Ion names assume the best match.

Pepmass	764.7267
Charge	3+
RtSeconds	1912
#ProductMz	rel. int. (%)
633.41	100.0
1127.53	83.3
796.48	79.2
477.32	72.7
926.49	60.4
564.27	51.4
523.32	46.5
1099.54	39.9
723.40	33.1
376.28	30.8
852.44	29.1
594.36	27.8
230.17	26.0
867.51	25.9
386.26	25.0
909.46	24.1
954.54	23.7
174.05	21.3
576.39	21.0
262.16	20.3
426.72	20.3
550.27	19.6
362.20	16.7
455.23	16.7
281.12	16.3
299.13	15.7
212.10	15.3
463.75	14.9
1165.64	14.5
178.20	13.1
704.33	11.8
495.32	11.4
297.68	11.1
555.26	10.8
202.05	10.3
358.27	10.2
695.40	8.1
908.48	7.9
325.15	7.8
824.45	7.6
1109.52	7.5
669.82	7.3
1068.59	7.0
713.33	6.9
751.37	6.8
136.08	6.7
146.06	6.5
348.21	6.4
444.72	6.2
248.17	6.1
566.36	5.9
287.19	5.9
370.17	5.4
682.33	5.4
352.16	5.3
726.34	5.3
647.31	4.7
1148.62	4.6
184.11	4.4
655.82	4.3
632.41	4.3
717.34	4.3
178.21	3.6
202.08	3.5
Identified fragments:
* 633.41 = y4
* 1127.53 = b8
* 796.48 = y5
* 477.32 = y2
* 564.27 = b8^2+
* 523.32 = b3
* 1099.54 = a8
* 723.40 = b5
* 376.28 = y1
* 852.44 = b6
* 594.36 = b4
* 230.17 = intact tag
* 867.51 = y6
* 386.26 = b2
* 909.46 = b7
* 954.54 = y7
* 576.39 = y3
* 262.16 = b3^2+
* 426.72 = b6^2+
* 362.20 = b5^2+
* 455.23 = b7^2+
* 281.12 = int PNS-H2O
* 299.13 = int PNS
* 212.10 = int PN
* 1165.64 = y9
* 704.33 = b11-H2O^2+
* 495.32 = a3
* 297.68 = b4^2+
* 555.26 = b8-H2O^2+
* 358.27 = a2
* 695.40 = a5
* 824.45 = a6
* 1109.52 = b8-H2O
* 669.82 = b10^2+
* 1068.59 = y8
* 713.33 = b11^2+
* 136.08 = Imm-Y
* 566.36 = a4
* 287.19 = b1
* 370.17 = int PNSA
* 1148.62 = y9-NH3
* 184.11 = int PN-CO
* 202.08 = int NS
Peptide matches:
1. [TMT6plex]-GVHAEEGW[Dioxidation]PNSAYGVTK[TMT6plex]	90%
Modifications: a TMT 6/10/11-plex tag on the N-terminus, dioxidation on W8 and a TMT 6/10/11-plex tag on K17 | Theoretical neutral mass: 2291.1588 Da | Precursor error: -0.2 ppm | Matched intensity: 82% | Bond coverage: 16 of 16 | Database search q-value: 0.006 | Protein match: Carbonyl reductase [NADPH] 1 (Cbr1, P48758) | Taxon: Mus musculus | Residues the ladder does not order: none

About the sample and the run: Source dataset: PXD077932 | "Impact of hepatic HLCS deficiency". Material from Mus musculus was analysed. The sample: run type: fraction series; material: liver; genotype: Hlcs floxed; time: 24 h fasted; tmt mix: eGFP-injected control and iCre-injected Hlcs liver knockout; fraction: 2. The proteins were cleaved with trypsin. The instrument in this experiment was Orbitrap Fusion Lumos; ions were fragmented by HCD.